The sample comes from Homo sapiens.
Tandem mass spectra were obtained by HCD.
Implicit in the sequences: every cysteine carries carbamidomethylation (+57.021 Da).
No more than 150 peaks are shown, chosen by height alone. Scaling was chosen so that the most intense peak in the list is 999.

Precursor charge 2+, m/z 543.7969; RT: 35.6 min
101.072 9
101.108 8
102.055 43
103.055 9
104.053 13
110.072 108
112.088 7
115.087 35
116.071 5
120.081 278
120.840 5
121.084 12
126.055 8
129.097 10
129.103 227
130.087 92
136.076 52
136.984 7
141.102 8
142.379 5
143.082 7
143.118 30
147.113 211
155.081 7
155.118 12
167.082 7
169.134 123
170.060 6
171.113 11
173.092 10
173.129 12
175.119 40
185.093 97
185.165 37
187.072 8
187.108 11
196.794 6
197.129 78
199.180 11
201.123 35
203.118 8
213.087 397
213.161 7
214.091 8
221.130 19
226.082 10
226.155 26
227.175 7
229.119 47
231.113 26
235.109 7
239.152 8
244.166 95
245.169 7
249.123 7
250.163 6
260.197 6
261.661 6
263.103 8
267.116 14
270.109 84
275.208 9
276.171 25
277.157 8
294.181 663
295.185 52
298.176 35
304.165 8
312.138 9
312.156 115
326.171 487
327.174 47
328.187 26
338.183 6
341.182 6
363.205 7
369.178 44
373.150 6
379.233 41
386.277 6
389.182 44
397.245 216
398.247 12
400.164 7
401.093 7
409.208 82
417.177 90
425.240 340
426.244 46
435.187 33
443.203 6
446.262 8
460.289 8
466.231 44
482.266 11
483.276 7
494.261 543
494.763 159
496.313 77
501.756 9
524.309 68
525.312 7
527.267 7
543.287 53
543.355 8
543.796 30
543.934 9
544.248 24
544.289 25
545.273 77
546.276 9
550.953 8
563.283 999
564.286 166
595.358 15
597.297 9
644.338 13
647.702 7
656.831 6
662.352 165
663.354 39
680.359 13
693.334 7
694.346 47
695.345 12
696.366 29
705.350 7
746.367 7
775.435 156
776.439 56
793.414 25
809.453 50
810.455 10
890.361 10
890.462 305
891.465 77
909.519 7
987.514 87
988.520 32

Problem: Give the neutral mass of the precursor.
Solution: Subtract 1.00728 from the m/z and multiply the result by 2: 1085.579 Da.

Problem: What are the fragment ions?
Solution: 147.113 [y1]; 294.181 [y2]; 409.208 [y3]; 466.231 [y4]; 563.283 [y5]; 662.352 [y6]; 775.435 [y7]; 890.462 [y8]; 987.514 [y9]; 494.261 [y9(2+)]; 197.129 [b2]; 312.156 [b3]; 425.240 [b4]; 524.309 [b5]; 793.414 [b8]; 129.103 [y1-18]; 130.087 [y1-17]; 276.171 [y2-18]; 277.157 [y2-17]; 169.134 [a2]; 397.245 [a4]; 496.313 [a5]; 543.796 [parent(2+)]; 155.081 [internal PG]; 185.093 [internal PD-28]; 185.165 [internal LV-28]; 201.123 [internal DL-28]; 213.087 [internal PD]; 213.161 [internal LV]; 229.119 [internal DL]; 235.109 [internal N(deam)F-28]; 263.103 [internal N(deam)F]; 270.109 [internal PGN(deam)]; 326.171 [internal PDL]; 328.187 [internal DLV]; 369.178 [internal VPGN(deam)]; 417.177 [internal PGN(deam)F]; 101.108 [K immonium]; 120.081 [F immonium]; 121.084 [F immonium iso1]; 214.091 [internal PD iso1]; 295.185 [y2 iso1]; 327.174 [internal PDL iso1]; 398.247 [a4 iso1]; 426.244 [b4 iso1]; 494.763 [y9(2+) iso1]; 525.312 [b5 iso1]; 564.286 [y5 iso1]; 663.354 [y6 iso1]; 776.439 [y7 iso1]; 891.465 [y8 iso1]; 988.520 [y9 iso1]

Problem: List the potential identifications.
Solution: VPDLVPGN(deam)FK
Probability: 99%

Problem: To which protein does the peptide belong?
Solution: Fibrinogen alpha chain (FGA, P02671), residues 229 to 238.